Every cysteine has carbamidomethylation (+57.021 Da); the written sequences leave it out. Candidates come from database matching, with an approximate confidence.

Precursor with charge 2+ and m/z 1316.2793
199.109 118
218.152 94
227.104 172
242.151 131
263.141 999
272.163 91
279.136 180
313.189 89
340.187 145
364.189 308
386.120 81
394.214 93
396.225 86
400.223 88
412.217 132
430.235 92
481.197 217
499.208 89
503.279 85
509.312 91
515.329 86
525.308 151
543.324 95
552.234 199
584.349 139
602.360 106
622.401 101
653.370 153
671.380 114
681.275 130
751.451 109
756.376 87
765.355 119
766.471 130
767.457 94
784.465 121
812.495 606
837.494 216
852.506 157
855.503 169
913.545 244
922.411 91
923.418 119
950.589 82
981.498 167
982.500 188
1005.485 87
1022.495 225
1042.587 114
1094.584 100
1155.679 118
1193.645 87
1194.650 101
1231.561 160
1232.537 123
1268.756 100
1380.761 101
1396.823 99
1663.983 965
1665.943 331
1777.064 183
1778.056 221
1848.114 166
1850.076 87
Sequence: SLATGIQLALPAVQLLETPIVQLDK (confidence 99%)
PTMs: none | Molecular formula: C120H207N29O36 | Monoisotopic mass: 2630.5259 Da | Explained intensity: 46% | Cleavages seen: 14 of 24 | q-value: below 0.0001 | Species: Bombyx mori | Measured neutral mass: 2630.544 Da
Fragment ions:
1663.983 → y15
812.495 → y7
913.545 → y8
1778.056 → y16 isotope
837.494 → b9-H2O
1777.064 → y16
855.503 → b9
1848.114 → y17
653.370 → b7-H2O
525.308 → b6-H2O
584.349 → y5-H2O
412.217 → b5-H2O
784.465 → b8
1155.679 → y10
671.380 → b7
1042.587 → y9
602.360 → y5
622.401 → PAVQLL internal
1268.756 → y11
1396.823 → y12
543.324 → b6
430.235 → b5
509.312 → PAVQL internal
272.163 → b3
313.189 → QLA internal
400.223 → TGIQ internal
515.329 → a6
950.589 → b10-H2O

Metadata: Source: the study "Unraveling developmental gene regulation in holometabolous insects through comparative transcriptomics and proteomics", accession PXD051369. Organism: Bombyx mori. Experimental condition: material: whole animal; time: egg, freshly laid (white); stage: egg. The sample was digested using trypsin. Precursors were fragmented using HCD; instrument: Orbitrap Exploris 480.